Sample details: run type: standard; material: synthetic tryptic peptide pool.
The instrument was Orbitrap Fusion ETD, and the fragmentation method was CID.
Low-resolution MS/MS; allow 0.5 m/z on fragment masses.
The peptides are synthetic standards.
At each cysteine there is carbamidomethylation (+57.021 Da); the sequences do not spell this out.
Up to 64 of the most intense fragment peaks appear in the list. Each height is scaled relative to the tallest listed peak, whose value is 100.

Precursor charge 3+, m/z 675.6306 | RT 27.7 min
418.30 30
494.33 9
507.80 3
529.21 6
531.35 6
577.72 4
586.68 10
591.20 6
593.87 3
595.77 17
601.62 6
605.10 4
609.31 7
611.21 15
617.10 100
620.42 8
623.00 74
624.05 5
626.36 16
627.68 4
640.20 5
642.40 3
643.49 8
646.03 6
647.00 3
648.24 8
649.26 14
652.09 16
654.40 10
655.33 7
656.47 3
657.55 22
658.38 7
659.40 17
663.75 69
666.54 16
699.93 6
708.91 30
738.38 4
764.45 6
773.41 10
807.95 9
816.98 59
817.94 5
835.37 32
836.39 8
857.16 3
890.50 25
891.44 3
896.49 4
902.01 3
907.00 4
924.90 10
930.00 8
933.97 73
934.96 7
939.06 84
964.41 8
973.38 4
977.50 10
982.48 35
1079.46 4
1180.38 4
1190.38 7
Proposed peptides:
#1 ASSM(+15.99)SEVHTDEPEDFISK (confidence 99%)
Monoisotopic mass: 2023.8681 Da
Precursor mass error: +0.9 ppm
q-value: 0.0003
Observed mass: 2023.870 Da
Interpreted peaks: {"623.00": "y16 3+", "933.97": "y16 2+", "816.98": "y14 2+", "835.37": "y7", "708.91": "y12 2+ or b13 2+", "418.30": "y7 2+", "890.50": "y15 2+", "659.40": "y11 2+", "595.77": "b11 2+", "652.09": "y17 3+", "924.90": "y16-H2O 2+", "977.50": "y17 2+", "773.41": "y13 2+", "586.68": "b11-H2O 2+", "807.95": "y14-H2O 2+", "494.33": "y4", "836.39": "y7 M+1", "964.41": "y8", "1190.38": "b11", "738.38": "y6", "1079.46": "y9", "896.49": "b16 2+"}